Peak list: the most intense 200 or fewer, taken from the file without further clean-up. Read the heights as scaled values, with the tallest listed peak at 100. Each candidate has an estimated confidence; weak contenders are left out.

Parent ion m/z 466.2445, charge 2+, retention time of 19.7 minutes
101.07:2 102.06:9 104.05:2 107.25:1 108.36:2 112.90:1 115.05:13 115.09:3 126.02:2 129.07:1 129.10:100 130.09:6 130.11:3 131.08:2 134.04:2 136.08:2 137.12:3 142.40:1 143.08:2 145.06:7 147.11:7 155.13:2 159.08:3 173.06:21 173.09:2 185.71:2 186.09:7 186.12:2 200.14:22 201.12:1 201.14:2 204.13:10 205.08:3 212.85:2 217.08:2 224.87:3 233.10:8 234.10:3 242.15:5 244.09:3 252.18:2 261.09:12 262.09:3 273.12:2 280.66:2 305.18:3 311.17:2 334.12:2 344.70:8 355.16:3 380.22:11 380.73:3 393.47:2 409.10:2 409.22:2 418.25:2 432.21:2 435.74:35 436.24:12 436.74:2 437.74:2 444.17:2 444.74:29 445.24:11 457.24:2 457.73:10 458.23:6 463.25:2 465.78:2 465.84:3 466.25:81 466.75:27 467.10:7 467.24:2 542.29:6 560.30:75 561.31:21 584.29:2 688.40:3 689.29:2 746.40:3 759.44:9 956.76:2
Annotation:
| m/z | ion |
|---|---|
| 129.10 | y1-18 |
| 466.25 | precursor^2 |
| 560.30 | y6 |
| 466.75 | precursor^2 isotope |
| 561.31 | y6 isotope |
| 173.06 | b1 |
| 380.22 | y8^2 |
| 204.13 | y2 |
| 457.73 | precursor-17^2 |
| 759.44 | y8 |
| 102.06 | imm E |
| 344.70 | y7^2 |
| 145.06 | a1 |
| 147.11 | y1 |
| 458.23 | precursor-17^2 isotope |
| 130.09 | y1-17 |
| 542.29 | y6-18 |
| 305.18 | y3 |
| 688.40 | y7 |
| 380.73 | y8^2 isotope |
| 355.16 | b3-17 |
| 130.11 | y1-18 isotope |
| 244.09 | b2 |
| 463.25 | y5 |
| 457.24 | precursor-18^2 |
| 280.66 | y6^2 |
| 186.12 | y2-18 |
Leading candidate: [+43.0058]-EAKPSATGK (very high, 99%)
Modifications: carbamylation on the N-terminus
Chemical formula: C38H66N12O15
Theoretical neutral mass: 930.4771 Da
Precursor mass error: -2.8 ppm
Matched intensity: 64%
Bond coverage: 7 of 8
Observed mass: 930.474 Da

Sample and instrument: Species: Homo sapiens. Conditions of this sample: material: cells; strain: 143B.TK- and its rho0 derivative (mixed); method: SILAC labelling, Q Exactive; silac mix: rho0 cells versus parental 143B.TK- cells. Protein cleavage by trypsin. The fragments were produced by HCD.